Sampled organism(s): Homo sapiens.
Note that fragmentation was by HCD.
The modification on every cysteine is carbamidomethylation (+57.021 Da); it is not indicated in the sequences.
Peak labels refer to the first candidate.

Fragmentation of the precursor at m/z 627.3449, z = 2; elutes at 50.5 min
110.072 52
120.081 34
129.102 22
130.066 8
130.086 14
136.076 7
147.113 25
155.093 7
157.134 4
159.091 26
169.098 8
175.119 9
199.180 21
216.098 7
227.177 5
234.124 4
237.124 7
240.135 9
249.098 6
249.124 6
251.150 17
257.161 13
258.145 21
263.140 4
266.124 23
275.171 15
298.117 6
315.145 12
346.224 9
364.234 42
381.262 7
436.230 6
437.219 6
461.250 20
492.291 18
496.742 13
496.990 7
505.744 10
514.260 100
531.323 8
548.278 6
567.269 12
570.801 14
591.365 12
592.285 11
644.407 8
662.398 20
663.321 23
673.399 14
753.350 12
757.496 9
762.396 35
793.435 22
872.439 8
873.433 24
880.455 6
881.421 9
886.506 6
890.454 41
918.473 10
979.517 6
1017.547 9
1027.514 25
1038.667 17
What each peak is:
m/z 147.11: y1
m/z 275.17: y2
m/z 461.25: y3
m/z 592.29: y4
m/z 663.32: y5
m/z 762.40: y6
m/z 890.45: y7
m/z 1027.51: y8
m/z 514.26: y8^2+
m/z 570.80: y9^2+
m/z 227.18: b2
m/z 364.23: b3
m/z 492.29: b4
m/z 591.37: b5
m/z 662.40: b6
m/z 793.44: b7
m/z 979.52: b8
m/z 129.10: y1-H2O
m/z 130.09: y1-NH3
m/z 257.16: y2-H2O
m/z 258.15: y2-NH3
m/z 873.43: y7-NH3
m/z 437.22: y7-NH3^2+
m/z 505.74: y8-NH3^2+
m/z 346.22: b3-H2O
m/z 199.18: a2
m/z 251.15: int. LH
m/z 266.12: int. HQ
m/z 315.15: int. WQ
m/z 436.23: int. HQVA
m/z 110.07: imm(H)
m/z 159.09: imm(W)
Candidates: {"ILHQVAMWQK": "confident, 99%"}
Precursor error: +0.2 ppm
From protein: Large ribosomal subunit protein uL4m (MRPL4, Q9BYD3)
Organism: Homo sapiens
Observed mass: 1252.675 Da
Residues whose order the peaks leave open: none